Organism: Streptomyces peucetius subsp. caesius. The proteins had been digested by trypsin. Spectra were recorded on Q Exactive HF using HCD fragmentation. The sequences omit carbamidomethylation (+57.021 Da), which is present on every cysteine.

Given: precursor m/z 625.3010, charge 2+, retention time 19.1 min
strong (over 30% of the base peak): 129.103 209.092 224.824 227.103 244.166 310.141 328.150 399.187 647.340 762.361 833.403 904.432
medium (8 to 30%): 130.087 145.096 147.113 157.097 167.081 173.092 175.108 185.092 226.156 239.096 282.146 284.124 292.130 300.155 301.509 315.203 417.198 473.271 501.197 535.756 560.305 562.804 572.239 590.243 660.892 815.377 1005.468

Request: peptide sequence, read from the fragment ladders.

The precursor at m/z 625.3010, charge 2+, has a neutral mass of 1248.587 Da.

Reading from the C-terminal end, the y series starts at water plus a proton (19.018):
y1 147.113: +128.095 = K
y2 244.166: +97.053 = P
y3 315.203: +71.037 = A
y5 473.271: +158.068 = a gap, perhaps A + S, or G + T
y6 560.305: +87.034 = S
y7 647.340: +87.035 = S
y8 762.361: +115.021 = D
y9 833.403: +71.042 = A
y10 904.432: +71.029 = A
Taking the last y ion from MH+ leaves 345.16 = an open gap

The steps fix [345.16 Da]AADSS[158.068 Da]APK, where a mass stands for residues that they leave open.

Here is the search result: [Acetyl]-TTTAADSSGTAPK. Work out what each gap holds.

345.16: [Acetyl]-TTT, 345.154 by calculation
158.068: GT, 158.069 by calculation
The whole peptide comes to 1248.583 Da, against 1248.587 measured.

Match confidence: confident
Fragment assignments: 129.10 (y1-H2O), 130.09 (y1-NH3), 145.10 (internal TA-CO), 147.11 (y1), 173.09 (internal TA), 226.16 (y2-H2O), 227.10 (b2-H2O), 244.17 (y2), 315.20 (y3), 328.15 (b3-H2O), 399.19 (b4-H2O), 417.20 (b4), 473.27 (y5), 560.31 (y6), 647.34 (y7), 762.36 (y8), 833.40 (y9), 904.43 (y10)